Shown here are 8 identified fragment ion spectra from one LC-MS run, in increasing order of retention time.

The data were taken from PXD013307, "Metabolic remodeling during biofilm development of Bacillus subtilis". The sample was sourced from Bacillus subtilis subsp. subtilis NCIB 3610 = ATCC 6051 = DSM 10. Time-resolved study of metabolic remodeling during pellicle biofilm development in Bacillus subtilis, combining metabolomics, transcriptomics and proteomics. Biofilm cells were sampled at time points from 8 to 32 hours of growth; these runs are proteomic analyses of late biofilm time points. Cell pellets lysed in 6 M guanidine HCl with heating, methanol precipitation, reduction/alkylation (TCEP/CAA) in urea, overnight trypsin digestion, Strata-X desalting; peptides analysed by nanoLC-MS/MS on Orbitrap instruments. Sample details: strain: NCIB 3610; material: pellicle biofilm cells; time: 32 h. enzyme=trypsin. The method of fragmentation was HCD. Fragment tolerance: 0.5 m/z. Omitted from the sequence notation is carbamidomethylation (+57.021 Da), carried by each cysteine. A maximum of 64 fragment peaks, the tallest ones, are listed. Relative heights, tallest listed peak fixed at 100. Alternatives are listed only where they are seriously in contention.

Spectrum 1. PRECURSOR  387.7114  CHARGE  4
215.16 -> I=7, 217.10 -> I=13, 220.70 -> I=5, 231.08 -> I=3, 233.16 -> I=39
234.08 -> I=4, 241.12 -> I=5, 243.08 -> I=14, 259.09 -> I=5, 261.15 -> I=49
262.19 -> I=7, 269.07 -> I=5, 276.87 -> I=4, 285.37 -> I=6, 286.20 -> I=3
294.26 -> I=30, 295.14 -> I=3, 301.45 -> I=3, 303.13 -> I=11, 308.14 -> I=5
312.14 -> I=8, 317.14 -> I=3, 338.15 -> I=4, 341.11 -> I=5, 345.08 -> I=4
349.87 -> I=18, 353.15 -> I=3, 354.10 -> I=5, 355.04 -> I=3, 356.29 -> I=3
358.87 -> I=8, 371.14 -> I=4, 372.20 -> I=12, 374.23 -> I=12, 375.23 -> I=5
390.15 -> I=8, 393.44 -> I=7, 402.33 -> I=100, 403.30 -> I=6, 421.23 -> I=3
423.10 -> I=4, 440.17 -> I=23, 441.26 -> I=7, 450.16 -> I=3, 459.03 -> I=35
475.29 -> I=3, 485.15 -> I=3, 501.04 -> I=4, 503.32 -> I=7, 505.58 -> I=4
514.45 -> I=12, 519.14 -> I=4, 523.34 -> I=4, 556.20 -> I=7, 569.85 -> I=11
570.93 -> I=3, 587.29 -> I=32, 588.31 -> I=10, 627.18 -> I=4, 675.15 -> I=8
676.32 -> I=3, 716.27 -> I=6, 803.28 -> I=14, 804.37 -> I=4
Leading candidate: LFLEEISEFHRK [99%]
Precursor error: +1.4 ppm
Matched intensity: 62%
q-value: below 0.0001
Order not shown by the fragments: L1-F2, R11-K12
Fragment ions: {"a2": 233.16, "b2-H2O": 243.08, "b2": 261.15, "y4²⁺": 294.26, "y2": 303.13, "b3": 374.23, "y6²⁺": 402.33, "y3": 440.17, "y3 13C": 441.26, "y7²⁺": 459.03, "b4": 503.32, "y8-H2O²⁺": 514.45, "y4": 587.29, "y4 13C": 588.31, "y5": 716.27, "y6": 803.28, "y6 13C": 804.37}

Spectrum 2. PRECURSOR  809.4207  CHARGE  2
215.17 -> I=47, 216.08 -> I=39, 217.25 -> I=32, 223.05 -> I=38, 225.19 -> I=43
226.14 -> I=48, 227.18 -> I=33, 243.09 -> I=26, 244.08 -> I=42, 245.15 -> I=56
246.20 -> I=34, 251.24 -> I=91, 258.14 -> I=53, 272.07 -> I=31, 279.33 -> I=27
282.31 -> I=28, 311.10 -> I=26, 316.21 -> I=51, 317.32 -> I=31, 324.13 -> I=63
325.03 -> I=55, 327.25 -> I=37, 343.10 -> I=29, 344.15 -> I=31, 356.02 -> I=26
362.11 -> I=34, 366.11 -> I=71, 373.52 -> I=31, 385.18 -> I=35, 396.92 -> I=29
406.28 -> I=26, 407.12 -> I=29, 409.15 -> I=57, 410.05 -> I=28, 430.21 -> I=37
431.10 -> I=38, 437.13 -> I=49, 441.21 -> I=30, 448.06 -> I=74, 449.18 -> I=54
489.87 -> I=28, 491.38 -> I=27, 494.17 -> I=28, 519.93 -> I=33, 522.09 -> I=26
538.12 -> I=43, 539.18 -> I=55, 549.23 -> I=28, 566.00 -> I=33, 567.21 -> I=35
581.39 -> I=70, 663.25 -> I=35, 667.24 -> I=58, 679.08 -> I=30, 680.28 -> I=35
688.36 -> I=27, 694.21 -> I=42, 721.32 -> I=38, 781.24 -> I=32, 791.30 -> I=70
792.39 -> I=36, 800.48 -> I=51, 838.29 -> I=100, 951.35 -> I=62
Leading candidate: LHDLSILYQQMEK [90%]
Precursor error: +2.2 ppm
Matched intensity: 13%
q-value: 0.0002
Order not shown by the fragments: L1-H2, L4-L7, M11-K13
Fragment ions: {"a2": 223.05, "b2": 251.24, "b3": 366.11, "b7²⁺": 396.92, "y3": 407.12, "y5": 663.25, "precursor-H2O²⁺": 800.48}

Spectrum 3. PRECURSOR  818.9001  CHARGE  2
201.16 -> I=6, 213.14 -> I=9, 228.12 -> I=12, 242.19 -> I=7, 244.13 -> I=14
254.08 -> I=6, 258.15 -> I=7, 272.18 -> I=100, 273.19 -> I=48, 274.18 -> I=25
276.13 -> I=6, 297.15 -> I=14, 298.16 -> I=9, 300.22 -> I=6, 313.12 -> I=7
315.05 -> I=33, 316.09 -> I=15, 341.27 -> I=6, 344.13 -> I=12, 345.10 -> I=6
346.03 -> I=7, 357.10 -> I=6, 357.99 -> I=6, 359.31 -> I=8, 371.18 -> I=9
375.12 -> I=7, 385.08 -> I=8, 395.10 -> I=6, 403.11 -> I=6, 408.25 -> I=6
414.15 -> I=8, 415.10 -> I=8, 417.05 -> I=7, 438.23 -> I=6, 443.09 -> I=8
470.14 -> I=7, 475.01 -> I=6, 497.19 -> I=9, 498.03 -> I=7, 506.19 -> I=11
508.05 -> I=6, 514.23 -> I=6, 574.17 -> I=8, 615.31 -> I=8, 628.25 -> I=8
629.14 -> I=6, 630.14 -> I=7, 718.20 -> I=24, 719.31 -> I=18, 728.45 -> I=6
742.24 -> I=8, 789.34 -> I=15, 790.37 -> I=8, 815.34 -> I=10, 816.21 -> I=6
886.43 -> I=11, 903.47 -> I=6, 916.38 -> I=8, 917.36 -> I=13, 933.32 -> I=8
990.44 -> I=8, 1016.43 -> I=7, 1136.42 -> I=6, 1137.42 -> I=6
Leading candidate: ADQVSFSLAPDMVEK [99%]
Precursor error: +2.6 ppm
Matched intensity: 23%
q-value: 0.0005
Order not shown by the fragments: A1-Q3, F6-L8, E14-K15
Fragment ions: {"y2-H2O": 258.15, "y2": 276.13, "b3-H2O": 297.15, "b3": 315.05, "y3-H2O": 357.10, "y3": 375.12, "y7²⁺": 395.10, "b4": 414.15, "y4": 506.19, "b6-H2O": 630.14, "y6": 718.20, "y7": 789.34, "y7 13C": 790.37, "b10": 1016.43, "y10": 1136.42}

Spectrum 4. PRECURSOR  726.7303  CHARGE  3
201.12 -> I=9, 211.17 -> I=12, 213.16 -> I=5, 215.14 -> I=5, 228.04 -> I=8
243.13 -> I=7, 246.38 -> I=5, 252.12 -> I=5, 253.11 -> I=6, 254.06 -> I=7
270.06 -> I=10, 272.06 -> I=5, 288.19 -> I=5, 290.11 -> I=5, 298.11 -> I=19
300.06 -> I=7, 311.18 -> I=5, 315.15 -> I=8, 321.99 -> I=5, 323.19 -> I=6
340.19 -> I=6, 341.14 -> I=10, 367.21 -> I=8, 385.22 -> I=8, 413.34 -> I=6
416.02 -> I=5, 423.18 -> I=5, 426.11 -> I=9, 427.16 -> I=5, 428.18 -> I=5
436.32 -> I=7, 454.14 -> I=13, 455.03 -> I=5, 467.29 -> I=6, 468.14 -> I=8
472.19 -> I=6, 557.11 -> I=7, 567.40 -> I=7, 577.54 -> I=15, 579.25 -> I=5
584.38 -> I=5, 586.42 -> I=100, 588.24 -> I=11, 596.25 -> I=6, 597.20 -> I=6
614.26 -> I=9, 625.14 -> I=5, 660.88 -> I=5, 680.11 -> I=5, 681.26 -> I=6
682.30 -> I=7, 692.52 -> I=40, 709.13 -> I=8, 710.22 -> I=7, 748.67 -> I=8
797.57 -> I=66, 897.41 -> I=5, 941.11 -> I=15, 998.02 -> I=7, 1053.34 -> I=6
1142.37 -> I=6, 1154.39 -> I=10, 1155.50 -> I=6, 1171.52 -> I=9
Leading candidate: ALLSSIPIPDPELEDKRER [99%]
Precursor error: -0.1 ppm
Matched intensity: 53%
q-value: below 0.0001
Order not shown by the fragments: A1-L3, P9-D10, P11-D15, K16-R19
Fragment ions: {"a3": 270.06, "b3": 298.11, "b4-H2O": 367.21, "b4": 385.22, "b5-H2O": 454.14, "b5-H2O 13C": 455.03, "b5": 472.19, "y9-H2O²⁺ or y9-NH3²⁺": 577.54, "y9²⁺": 586.42, "y4": 588.24, "b7": 682.30, "y11²⁺": 692.52, "y12²⁺": 748.67, "y13²⁺": 797.57, "y15²⁺": 897.41, "y16²⁺": 941.11, "y9": 1171.52}

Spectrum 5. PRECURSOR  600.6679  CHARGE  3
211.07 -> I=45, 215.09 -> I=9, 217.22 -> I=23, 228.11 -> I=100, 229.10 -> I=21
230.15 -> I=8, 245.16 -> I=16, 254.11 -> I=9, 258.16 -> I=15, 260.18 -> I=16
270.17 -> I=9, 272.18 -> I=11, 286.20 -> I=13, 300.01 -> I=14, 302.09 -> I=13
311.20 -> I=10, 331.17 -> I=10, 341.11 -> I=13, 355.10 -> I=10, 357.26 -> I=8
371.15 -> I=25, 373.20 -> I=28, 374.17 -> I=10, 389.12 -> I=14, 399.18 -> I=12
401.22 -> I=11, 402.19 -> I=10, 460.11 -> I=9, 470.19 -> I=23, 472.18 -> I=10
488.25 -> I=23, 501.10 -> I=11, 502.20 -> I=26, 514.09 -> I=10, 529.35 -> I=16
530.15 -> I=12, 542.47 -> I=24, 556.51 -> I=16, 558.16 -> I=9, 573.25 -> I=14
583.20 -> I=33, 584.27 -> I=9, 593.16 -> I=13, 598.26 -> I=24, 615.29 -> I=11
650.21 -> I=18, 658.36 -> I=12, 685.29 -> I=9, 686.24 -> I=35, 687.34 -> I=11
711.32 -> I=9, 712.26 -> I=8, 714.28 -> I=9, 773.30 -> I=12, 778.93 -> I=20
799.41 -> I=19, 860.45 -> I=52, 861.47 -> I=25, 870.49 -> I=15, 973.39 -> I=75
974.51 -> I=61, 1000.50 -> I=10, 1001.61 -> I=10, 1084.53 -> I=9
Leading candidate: LMWALGQSSDLPVVKR [99%]
Precursor error: +3.0 ppm
Matched intensity: 14%
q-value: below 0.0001
Order not shown by the fragments: L1-M2, G6-Q7, S8-D10, P12-R16
Fragment ions: {"a2": 217.22, "b2": 245.16, "y2-NH3": 286.20, "y9²⁺ or y4": 501.10, "b4": 502.20, "y5": 598.26, "b5": 615.29, "y12²⁺ or b12²⁺": 650.21, "y13²⁺": 685.29, "y6": 711.32, "y9": 1000.50}

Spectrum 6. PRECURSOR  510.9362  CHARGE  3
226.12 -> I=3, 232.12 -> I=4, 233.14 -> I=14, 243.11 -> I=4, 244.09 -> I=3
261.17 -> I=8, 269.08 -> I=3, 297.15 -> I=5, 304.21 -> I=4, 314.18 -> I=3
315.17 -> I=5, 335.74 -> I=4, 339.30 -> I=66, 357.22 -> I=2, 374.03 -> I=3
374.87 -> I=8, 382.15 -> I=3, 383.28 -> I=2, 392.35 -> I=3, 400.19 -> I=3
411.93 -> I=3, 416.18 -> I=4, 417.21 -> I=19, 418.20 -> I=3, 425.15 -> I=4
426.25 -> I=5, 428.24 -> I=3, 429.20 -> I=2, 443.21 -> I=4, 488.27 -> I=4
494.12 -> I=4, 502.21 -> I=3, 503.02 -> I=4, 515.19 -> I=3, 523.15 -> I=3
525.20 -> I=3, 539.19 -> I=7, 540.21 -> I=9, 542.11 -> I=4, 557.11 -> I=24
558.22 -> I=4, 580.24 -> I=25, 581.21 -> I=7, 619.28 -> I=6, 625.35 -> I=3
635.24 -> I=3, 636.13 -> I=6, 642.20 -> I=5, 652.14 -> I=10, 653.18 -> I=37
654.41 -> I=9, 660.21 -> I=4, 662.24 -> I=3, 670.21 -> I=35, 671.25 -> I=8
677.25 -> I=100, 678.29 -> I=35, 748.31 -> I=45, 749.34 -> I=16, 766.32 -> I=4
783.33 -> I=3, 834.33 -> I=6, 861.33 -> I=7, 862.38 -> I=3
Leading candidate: QNAENLLAPYLER [99%]
Precursor error: +1.9 ppm
Matched intensity: 67%
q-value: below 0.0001
Order not shown by the fragments: Q1-N2, A3-N5, L11-R13
Fragment ions: {"b2": 243.11, "y5²⁺": 339.30, "y6²⁺": 374.87, "y3": 417.21, "y3 13C": 418.20, "b5-NH3": 540.21, "b5": 557.11, "b5 13C": 558.22, "y4": 580.24, "y4 13C": 581.21, "b6-H2O": 652.14, "y5-NH3": 660.21, "b6": 670.21, "b6 13C": 671.25, "y5": 677.25, "y5 13C": 678.29, "y6": 748.31, "y6 13C": 749.34, "b7": 783.33, "y7": 861.33, "y7 13C": 862.38}

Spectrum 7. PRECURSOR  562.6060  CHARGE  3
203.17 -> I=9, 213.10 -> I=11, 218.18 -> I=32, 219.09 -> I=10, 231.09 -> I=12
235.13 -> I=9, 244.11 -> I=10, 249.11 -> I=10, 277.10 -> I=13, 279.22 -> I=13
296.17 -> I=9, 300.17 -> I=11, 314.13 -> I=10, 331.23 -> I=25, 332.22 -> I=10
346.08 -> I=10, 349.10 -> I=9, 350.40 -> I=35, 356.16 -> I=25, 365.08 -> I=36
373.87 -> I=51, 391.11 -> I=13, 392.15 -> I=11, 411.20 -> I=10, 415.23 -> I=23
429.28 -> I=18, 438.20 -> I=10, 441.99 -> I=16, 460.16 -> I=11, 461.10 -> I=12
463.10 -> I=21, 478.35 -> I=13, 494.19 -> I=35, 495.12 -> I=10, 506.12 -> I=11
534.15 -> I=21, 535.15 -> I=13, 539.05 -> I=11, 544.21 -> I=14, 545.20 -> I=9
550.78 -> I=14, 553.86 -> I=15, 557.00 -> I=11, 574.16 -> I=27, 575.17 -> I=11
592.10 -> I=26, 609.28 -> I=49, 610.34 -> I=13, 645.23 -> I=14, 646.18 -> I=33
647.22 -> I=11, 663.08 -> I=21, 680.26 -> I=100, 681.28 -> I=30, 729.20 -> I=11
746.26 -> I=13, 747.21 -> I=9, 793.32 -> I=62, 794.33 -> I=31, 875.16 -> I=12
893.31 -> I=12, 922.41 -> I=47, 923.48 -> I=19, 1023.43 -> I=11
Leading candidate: QDFSNATELADYLAK [99%]
Precursor error: +1.0 ppm
Matched intensity: 53%
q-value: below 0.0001
Order not shown by the fragments: Q1-F3, S4-N5, A14-K15
Fragment ions: {"y2": 218.18, "y3-NH3": 314.13, "y3": 331.23, "b3": 391.11, "b8-H2O²⁺": 438.20, "b4-NH3": 461.10, "y4": 494.19, "y4 13C": 495.12, "b5-H2O": 574.16, "b5-H2O 13C": 575.17, "b5": 592.10, "y5": 609.28, "y5 13C": 610.34, "b6-NH3": 646.18, "b6-NH3 13C": 647.22, "b6": 663.08, "y6": 680.26, "y6 13C": 681.28, "b7-H2O": 746.26, "y7": 793.32, "y7 13C": 794.33, "b8": 893.31, "y8": 922.41, "y8 13C": 923.48, "y9": 1023.43}

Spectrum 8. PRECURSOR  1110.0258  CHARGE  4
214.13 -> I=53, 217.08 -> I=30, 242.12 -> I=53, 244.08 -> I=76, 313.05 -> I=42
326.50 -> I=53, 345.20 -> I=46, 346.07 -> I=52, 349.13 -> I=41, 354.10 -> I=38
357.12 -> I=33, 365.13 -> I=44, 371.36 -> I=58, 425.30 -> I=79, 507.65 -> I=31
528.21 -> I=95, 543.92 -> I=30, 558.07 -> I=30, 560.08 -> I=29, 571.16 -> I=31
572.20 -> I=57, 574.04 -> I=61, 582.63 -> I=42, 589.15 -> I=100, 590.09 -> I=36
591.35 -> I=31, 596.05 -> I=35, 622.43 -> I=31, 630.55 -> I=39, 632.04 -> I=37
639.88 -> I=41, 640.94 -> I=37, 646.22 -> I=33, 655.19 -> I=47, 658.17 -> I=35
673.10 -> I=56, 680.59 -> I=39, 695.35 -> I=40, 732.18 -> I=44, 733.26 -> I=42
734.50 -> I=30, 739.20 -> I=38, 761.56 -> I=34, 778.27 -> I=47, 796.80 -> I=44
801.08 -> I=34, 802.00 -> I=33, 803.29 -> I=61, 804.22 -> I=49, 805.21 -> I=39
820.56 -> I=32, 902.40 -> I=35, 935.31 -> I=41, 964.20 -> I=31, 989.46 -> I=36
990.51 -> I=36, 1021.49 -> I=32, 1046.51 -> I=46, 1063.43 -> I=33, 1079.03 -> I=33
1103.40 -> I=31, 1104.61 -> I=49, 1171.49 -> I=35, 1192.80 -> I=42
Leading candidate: QLEAM(ox)TEDETDQIANYANASALLYHSLPEVNWAGFYFAK [90%]
Precursor error: +3.5 ppm
Matched intensity: 23%
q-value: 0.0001
Order not shown by the fragments: Q1-L2, E3-M5, T6-N18, A19-V30, G34-F35, F37-K39
Fragment ions: {"a2": 214.13, "b2": 242.12, "y3": 365.13, "y4": 528.21, "b5": 589.15, "b5 13C": 590.09, "y6": 732.18, "y7": 803.29, "y8": 989.46, "b9 or b19²⁺": 1063.43, "y9": 1103.40, "y21²⁺": 1192.80}